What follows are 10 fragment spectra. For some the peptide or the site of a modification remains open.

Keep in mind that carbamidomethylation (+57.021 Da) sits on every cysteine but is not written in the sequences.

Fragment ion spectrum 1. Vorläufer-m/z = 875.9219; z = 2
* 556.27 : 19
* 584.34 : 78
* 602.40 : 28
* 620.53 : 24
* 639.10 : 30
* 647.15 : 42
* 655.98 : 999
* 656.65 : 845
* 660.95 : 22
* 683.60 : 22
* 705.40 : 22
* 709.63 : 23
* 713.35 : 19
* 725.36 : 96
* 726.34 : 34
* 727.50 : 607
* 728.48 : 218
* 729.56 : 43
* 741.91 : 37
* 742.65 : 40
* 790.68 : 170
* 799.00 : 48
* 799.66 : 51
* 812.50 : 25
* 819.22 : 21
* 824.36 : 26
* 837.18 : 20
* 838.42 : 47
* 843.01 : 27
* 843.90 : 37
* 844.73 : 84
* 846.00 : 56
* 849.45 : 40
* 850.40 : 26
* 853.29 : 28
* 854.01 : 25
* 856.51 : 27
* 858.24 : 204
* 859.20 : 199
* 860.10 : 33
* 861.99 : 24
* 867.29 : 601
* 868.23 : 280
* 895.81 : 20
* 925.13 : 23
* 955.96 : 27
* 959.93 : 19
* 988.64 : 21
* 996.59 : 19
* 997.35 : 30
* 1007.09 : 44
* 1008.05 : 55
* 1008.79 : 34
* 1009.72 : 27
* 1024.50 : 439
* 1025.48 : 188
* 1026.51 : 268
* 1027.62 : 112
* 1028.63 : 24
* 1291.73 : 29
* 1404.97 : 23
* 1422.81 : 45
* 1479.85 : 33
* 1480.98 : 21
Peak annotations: no ion series assigned
Proposed peptide: unidentified
Observed mass: 1749.829 Da

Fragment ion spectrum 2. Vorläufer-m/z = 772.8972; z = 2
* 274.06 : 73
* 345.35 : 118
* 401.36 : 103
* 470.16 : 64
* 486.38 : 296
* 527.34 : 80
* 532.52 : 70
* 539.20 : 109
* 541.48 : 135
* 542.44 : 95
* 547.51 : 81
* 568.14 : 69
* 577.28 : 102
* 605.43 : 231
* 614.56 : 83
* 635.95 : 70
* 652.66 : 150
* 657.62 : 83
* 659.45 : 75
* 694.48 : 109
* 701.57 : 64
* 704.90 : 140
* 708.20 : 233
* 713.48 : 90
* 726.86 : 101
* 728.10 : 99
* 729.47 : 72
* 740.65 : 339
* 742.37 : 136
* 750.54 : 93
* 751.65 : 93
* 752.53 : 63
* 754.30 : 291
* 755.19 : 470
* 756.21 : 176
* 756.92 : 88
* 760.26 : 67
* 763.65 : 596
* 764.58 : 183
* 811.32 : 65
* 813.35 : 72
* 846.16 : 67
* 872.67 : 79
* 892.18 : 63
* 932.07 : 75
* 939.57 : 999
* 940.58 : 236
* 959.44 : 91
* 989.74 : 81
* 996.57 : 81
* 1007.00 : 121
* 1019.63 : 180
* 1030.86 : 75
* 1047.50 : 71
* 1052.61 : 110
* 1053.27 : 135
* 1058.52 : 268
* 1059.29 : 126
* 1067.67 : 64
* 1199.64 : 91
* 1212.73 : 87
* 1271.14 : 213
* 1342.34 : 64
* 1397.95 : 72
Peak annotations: 486.38 y4; 614.56 y5 +Q; 939.57 y8 +PDL; 1052.61 y9 +L; 1199.64 y10 +M(+15.99); 635.95 y11(2+) +A; 274.06 b2 +CL; 345.35 b3 +A; 605.43 b5 +M(+15.99)L; 1058.52 b9; 1397.95 b12 +PLE; 577.28 a5; 763.65 precursor-H2O(2+); 940.58 y8 isotope
Proposed peptide: CLAM(+15.99)LPDLQPLEK isolated at M+1, probability 0.99
Observed mass: 1543.780 Da (M+1 peak)
Residues whose order the peaks leave open: C1-L2, P6-L8, P10-E12

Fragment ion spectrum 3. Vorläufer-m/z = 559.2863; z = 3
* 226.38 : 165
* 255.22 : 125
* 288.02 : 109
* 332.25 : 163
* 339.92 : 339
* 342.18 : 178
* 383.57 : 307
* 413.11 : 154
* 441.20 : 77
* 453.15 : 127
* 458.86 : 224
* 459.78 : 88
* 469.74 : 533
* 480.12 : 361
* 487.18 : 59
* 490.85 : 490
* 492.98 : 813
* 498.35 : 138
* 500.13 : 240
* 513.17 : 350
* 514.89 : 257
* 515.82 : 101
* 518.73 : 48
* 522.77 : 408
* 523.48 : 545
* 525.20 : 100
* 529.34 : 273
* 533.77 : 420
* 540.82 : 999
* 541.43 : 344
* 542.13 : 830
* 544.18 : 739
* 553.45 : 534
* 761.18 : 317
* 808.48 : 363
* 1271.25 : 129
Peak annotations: no ion series assigned
Proposed peptide: unidentified
Observed mass: 1674.837 Da

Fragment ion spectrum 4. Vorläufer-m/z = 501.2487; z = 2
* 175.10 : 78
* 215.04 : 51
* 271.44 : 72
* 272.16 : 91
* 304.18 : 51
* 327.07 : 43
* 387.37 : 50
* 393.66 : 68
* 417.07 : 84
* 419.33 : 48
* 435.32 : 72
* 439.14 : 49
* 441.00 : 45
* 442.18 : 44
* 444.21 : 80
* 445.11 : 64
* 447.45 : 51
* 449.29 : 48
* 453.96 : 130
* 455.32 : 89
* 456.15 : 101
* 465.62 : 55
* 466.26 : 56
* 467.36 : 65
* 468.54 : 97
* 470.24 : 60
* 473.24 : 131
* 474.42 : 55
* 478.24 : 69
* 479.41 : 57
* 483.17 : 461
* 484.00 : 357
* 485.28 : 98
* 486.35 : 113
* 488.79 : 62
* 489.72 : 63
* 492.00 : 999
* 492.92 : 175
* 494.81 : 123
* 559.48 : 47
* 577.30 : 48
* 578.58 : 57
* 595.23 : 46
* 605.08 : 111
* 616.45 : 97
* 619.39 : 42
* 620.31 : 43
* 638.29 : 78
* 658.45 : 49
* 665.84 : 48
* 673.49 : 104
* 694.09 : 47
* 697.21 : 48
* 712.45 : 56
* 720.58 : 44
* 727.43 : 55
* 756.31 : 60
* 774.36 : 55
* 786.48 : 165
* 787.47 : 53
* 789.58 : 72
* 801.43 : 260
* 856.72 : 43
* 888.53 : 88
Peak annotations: 175.10 y1 +R; 304.18 y2 +E; 417.07 y3 +P(+15.99); 801.43 y7; 888.53 y8 +S; 466.26 b5-H2O; 456.15 a5; 492.00 precursor-H2O(2+)
Proposed peptide: LSPGETP(+15.99)ER, probability 0.65 or LSP(+15.99)GETPER, probability 0.10 or ISYAQYEK, probability 0.05
Observed mass: 1000.483 Da

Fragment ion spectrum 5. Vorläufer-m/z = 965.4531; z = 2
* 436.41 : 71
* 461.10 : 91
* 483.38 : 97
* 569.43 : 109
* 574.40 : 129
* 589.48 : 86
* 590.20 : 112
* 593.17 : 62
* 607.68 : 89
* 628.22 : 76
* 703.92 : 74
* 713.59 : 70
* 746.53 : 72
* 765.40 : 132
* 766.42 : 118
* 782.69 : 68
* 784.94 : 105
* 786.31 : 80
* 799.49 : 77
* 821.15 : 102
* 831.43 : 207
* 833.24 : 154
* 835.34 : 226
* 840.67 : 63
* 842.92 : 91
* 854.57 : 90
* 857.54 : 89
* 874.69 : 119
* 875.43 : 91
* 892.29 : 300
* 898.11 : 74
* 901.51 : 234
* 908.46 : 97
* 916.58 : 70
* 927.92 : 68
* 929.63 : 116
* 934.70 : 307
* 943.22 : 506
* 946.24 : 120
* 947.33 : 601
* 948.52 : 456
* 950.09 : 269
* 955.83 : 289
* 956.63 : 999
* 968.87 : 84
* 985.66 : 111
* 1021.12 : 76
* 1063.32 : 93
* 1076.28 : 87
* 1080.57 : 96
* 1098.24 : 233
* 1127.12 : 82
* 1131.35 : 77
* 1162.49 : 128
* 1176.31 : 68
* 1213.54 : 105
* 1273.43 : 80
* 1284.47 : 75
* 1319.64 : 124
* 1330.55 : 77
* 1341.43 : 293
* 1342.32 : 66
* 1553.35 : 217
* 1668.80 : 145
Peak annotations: 589.48 y5; 898.11 y7 +T(+79.97)Q; 1098.24 y9 +SL; 799.49 y13(2+); 892.29 y15(2+) +NA; 461.10 b4; 1213.54 b10; 1341.43 b11 +Q; 842.92 y15-H3PO4(2+); 1668.80 y14 or b14; 956.63 precursor-H2O(2+); 1342.32 b11 isotope
Proposed peptide: M(+15.99)NAQNK(+15.99)LSLT(+79.97)QDP(+15.99)VVK(+15.99), probability 0.55 or M(+15.99)NAQNK(+15.99)LS(+79.97)LTQDP(+15.99)VVK(+15.99), probability 0.40
The fragments leave the site open.
Observed mass: 1928.892 Da

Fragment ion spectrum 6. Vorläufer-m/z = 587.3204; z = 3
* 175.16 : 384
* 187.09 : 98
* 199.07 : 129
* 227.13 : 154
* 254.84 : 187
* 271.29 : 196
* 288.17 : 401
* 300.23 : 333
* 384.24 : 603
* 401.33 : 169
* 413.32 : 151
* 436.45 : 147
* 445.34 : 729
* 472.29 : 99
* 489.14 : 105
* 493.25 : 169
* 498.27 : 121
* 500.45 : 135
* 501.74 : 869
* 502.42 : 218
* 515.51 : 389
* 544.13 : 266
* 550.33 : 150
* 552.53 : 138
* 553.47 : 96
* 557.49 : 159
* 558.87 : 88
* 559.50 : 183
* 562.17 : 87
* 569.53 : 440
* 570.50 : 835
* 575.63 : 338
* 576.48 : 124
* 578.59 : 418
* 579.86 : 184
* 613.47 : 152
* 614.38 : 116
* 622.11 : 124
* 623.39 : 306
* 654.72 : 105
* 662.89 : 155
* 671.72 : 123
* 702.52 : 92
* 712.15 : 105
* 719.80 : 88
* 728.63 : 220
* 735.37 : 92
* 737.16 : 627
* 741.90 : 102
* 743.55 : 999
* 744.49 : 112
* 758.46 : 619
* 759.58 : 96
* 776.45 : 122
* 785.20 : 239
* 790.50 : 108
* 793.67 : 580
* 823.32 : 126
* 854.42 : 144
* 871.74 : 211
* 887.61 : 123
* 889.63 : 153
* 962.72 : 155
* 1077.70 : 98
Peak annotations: 175.16 y1 +R; 288.17 y2 +L; 401.33 y3 +P(+15.99); 498.27 y4 +P; 654.72 y11(2+); 384.24 b7(2+); 575.63 b10(2+) +RLL; 737.16 b13(2+) +P(+15.99)PP(+15.99); 793.67 b14(2+) +L; 413.32 b8-H3PO4(2+)
Proposed peptide: T(+79.97)TIGVQSRLLP(+15.99)PP(+15.99)LR, probability 0.35 or VVPT(+79.97)ANPVKTNGTLLR, probability 0.20 or TT(+79.97)IGVQSRLLPP(+15.99)P(+15.99)LR, probability 0.05
Observed mass: 1758.939 Da

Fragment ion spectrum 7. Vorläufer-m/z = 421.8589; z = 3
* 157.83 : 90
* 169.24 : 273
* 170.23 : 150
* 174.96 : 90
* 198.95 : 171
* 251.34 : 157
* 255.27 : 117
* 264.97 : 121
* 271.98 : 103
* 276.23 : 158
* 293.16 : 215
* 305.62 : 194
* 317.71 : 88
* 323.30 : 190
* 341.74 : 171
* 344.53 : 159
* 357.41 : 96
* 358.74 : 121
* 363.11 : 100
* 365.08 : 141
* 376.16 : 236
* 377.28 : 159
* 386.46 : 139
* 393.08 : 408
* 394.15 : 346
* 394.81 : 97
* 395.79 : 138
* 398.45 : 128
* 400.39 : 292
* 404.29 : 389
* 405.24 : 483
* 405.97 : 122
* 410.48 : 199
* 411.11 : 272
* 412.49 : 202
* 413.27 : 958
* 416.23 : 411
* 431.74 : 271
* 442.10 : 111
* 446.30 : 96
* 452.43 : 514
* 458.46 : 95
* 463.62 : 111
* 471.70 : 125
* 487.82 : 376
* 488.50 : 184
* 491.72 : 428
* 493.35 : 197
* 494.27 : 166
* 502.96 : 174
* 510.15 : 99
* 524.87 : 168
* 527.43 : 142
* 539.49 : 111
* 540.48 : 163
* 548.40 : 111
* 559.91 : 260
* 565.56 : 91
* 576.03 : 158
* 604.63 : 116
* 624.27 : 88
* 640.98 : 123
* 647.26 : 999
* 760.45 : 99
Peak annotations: no ion series assigned
Proposed peptide: unassigned
Observed mass: 1262.555 Da

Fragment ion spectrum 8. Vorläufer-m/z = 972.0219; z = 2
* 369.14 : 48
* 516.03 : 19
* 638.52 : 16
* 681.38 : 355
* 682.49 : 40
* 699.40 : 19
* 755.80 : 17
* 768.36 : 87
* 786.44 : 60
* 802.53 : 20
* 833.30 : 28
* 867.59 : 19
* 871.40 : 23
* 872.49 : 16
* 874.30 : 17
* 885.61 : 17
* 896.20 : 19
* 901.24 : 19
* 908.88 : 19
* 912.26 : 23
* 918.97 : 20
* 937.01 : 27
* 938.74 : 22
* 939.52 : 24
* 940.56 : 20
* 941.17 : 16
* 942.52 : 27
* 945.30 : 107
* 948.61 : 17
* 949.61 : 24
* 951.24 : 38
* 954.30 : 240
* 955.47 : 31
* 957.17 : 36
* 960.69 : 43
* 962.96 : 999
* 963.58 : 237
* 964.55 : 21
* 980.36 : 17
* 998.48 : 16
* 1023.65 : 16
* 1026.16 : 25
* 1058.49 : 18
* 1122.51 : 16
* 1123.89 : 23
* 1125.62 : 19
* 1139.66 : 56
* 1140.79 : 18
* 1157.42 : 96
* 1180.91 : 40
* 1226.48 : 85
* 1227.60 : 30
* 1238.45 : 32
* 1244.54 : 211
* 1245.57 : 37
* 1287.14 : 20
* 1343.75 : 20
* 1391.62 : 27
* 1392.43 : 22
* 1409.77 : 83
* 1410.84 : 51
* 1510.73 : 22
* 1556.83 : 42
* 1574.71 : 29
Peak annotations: no ion series assigned
Proposed peptide: no peptide assigned
Observed mass: 1942.029 Da

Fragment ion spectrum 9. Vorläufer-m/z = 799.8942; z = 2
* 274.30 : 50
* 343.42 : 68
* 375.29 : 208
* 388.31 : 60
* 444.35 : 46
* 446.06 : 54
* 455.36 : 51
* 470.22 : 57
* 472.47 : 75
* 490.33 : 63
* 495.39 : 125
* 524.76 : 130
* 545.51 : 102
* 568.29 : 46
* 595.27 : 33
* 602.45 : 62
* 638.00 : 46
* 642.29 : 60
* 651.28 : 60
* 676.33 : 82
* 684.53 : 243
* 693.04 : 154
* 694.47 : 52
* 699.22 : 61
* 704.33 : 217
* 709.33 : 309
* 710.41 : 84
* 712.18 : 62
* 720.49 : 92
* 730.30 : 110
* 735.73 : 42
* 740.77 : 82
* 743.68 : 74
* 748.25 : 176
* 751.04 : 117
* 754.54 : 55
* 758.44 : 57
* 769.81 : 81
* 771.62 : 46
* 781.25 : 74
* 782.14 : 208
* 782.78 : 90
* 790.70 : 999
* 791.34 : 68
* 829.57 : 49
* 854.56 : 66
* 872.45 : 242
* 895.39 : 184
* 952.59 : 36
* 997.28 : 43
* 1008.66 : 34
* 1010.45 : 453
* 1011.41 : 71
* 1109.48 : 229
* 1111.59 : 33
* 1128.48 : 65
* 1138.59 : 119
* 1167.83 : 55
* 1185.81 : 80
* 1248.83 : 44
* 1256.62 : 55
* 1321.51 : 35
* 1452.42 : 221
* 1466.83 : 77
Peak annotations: 709.33 y6; 895.39 y7 +W; 1010.45 y8 +D; 1109.48 y9 +V; 1256.62 y10 +F; 693.04 y11(2+) +Q; 490.33 b4; 704.33 b6 +VD; 872.45 b7-H2O; 676.33 a6; 790.70 precursor-H2O(2+); 710.41 y6 isotope; 1011.41 y8 isotope
Proposed peptide: TIQFVDWCPTGFK, probability 0.80
Observed mass: 1597.774 Da

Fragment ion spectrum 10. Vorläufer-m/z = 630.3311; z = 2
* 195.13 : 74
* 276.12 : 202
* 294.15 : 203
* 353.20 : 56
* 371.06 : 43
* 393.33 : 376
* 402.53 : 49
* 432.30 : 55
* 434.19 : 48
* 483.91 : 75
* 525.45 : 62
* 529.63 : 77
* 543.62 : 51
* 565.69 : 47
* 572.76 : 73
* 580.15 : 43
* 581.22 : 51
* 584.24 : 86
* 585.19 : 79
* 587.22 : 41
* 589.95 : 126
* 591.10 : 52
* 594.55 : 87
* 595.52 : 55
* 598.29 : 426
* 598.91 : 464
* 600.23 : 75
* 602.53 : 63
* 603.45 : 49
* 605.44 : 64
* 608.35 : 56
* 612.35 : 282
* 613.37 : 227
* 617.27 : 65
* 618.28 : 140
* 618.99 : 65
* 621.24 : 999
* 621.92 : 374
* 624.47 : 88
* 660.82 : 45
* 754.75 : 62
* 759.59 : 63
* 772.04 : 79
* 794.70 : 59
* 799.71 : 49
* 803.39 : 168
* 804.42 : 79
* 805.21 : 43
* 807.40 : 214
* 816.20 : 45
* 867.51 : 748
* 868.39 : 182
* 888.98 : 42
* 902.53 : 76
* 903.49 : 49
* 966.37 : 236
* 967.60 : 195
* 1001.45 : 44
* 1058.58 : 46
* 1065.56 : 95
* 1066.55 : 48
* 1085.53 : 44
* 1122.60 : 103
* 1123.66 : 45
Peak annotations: 867.51 y7; 434.19 y7(2+); 966.37 y8 +V; 483.91 y8(2+); 1065.56 y9 +V; 1122.60 y10 +G; 195.13 b2 +HG; 294.15 b3 +V; 393.33 b4 +V; 1085.53 b10; 276.12 b3-H2O; 621.24 precursor-H2O(2+); 868.39 y7 isotope; 1066.55 y9 isotope; 1123.66 y10 isotope
Proposed peptide: HGVVPLATYM(+15.99)R, probability 0.75 or HGVVP(+15.99)LATYMR, probability 0.20
The fragments leave the site open.
Observed mass: 1258.648 Da

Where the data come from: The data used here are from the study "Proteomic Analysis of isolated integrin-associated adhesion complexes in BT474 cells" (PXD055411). Source organism: Homo sapiens. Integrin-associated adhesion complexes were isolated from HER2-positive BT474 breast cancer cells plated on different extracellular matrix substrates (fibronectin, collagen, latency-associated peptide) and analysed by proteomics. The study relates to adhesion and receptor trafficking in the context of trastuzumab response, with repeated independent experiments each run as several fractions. Instrument = LTQ FT. Fragment masses are of low resolution, good to about 0.5 m/z.